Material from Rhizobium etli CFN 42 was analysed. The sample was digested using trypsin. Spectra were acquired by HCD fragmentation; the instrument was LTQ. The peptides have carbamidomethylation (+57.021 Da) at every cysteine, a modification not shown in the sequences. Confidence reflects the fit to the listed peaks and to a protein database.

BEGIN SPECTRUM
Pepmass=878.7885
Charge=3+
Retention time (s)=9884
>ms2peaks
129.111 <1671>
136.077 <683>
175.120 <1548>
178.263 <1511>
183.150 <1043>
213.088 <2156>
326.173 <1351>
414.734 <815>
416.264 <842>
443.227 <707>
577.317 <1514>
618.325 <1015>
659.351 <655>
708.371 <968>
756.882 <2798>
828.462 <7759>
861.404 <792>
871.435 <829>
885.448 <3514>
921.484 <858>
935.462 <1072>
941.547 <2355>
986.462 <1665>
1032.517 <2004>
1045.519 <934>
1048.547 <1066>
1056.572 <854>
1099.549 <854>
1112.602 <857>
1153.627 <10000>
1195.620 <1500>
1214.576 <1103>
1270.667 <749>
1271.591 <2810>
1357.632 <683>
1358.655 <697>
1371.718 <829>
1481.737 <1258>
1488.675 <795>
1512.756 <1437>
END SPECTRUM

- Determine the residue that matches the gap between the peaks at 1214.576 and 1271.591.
  A difference of 57.015 is observed; it matches glycine (G), residue mass 57.021.

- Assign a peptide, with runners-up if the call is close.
  #1 IGHSLAEYDLDGPLPDLPISDQLR (confidence 99%)

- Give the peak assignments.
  {"immonium Y": 136.077, "y1": 175.120, "int(PD)": 213.088, "int(LPD)": 326.173, "y7^2": 414.734, "y3": 416.264, "y10^2": 577.317, "y5": 618.325, "b7": 708.371, "y7": 828.462, "b8": 871.435, "y8": 941.547, "b9": 986.462, "y9": 1056.572, "b10": 1099.549, "y10": 1153.627, "b11": 1214.576, "b12": 1271.591, "b14": 1481.737}

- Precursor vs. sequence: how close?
  Referenced to the computed m/z of 878.7852, the error is +3.8 ppm.

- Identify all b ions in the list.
  b7, b8, b9, b10, b11, b12 and b14.

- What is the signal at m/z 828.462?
  m/z: 828.462 | Ion: y7 | Description: the last 7 residues (PISDQLR), charge 1+

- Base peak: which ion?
  mz=1153.627; ion=y10; description=the last 10 residues (PDLPISDQLR), charge 1+